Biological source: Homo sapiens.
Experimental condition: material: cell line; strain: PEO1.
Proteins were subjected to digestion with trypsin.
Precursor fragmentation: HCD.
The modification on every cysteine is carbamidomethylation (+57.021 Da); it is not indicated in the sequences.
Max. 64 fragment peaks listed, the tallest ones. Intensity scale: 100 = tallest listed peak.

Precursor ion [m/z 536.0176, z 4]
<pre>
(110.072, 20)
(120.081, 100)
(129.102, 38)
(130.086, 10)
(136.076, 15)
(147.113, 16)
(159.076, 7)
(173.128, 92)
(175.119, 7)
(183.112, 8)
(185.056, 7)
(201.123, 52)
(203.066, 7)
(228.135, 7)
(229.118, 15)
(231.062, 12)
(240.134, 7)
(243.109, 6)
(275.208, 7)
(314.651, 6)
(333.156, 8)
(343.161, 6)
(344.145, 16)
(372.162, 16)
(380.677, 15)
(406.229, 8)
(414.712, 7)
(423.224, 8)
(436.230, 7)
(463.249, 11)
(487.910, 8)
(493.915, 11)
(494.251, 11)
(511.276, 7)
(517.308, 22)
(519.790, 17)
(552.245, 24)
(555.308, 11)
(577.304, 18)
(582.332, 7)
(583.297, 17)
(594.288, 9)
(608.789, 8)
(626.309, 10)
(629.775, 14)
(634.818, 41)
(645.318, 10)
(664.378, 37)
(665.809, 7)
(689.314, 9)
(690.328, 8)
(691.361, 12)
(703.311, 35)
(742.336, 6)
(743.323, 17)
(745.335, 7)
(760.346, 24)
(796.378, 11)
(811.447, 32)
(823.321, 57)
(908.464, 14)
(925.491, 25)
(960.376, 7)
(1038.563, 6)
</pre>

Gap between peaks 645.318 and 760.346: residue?
Observed 115.028, residue mass 115.027, matched to aspartate (D).

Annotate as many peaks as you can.
mz,ion
120.08,immonium F
129.10,b2(2+)
130.09,y1-NH3
147.11,y1
159.08,int AS
185.06,int SD-H2O
201.12,int DL-CO
203.07,int SD
228.14,int LN
229.12,int DL
231.06,int DD
243.11,int NQ
275.21,y2
314.65,b6-NH3(2+)
343.16,int DLN
344.15,int DDL
372.16,b7-NH3(2+)
380.68,b7(2+)
406.23,y6(2+)
463.25,y7(2+)
511.28,y8-NH3(2+)
517.31,y4
519.79,y8(2+)
552.25,b10(2+)
577.30,y9(2+)
608.79,b11(2+)
626.31,y10-NH3(2+)
634.82,y10(2+)
645.32,b6
664.38,y5
665.81,b12(2+)
691.36,y11(2+)
742.34,b7-H2O
743.32,b7-NH3
760.35,b7
811.45,y6
908.46,y7-NH3
925.49,y7

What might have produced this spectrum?
* KKDASDDLDDLNFFNQKK [0.99]